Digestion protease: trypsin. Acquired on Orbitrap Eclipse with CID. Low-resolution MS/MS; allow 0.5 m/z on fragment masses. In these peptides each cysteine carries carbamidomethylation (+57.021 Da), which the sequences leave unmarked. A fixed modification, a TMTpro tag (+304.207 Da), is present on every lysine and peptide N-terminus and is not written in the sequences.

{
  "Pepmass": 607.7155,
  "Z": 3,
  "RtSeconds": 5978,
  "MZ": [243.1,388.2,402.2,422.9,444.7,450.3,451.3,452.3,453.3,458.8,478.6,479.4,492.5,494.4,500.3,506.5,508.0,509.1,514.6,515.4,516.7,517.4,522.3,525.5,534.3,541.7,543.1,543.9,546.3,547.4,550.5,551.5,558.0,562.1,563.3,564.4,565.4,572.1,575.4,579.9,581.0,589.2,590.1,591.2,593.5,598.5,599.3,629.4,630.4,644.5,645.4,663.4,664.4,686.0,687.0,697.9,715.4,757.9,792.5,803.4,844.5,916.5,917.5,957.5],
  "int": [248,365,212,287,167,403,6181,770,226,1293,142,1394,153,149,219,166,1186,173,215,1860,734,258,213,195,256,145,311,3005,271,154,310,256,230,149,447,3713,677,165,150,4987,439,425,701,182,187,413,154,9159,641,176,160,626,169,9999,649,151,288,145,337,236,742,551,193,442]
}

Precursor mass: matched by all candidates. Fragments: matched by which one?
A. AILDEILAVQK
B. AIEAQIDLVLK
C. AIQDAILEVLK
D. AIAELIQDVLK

C, peptide AIQDAILEVLK. Matching the b and y ions to the spectrum gives 2 for A, 3 for B, 7 for C and 3 for D.

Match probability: 99%
Ion assignments: b10²⁺ 686.0, b9²⁺ 629.4, y1 451.3, b8²⁺ 579.9, y2 564.4, b7²⁺ 515.4, b6²⁺ 458.8, y1 isotope 452.3, y2 isotope 565.4, y3 663.4, b6 916.5, y4 792.5, b5 803.4, b5²⁺ 402.2, b6 isotope 917.5, y3 isotope 664.4